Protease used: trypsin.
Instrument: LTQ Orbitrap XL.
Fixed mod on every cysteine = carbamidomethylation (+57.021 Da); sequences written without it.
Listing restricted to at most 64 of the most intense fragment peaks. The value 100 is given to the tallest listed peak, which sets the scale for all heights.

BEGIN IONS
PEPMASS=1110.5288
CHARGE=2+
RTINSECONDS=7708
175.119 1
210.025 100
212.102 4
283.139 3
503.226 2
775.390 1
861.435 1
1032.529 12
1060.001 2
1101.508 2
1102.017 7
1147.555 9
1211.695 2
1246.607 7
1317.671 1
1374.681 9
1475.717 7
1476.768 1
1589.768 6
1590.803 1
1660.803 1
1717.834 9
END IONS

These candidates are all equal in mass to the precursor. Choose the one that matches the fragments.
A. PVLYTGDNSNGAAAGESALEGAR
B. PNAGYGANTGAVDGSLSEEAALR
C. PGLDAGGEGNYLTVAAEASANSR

B, sequence PNAGYGANTGAVDGSLSEEAALR. Compare the matched b and y ions: 1 for A, 14 for B and 1 for C.

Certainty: 99%
Matched peaks: y1 at 175.12; y7 at 775.39; y10 at 1032.53; y11 at 1147.56; y12 at 1246.61; y13 at 1317.67; y14 at 1374.68; y15 at 1475.72; y16 at 1589.77; y17 at 1660.80; y18 at 1717.83; b2 at 212.10; b3 at 283.14; b5 at 503.23; precursor-H2O^2 at 1101.51; precursor-NH3^2 at 1102.02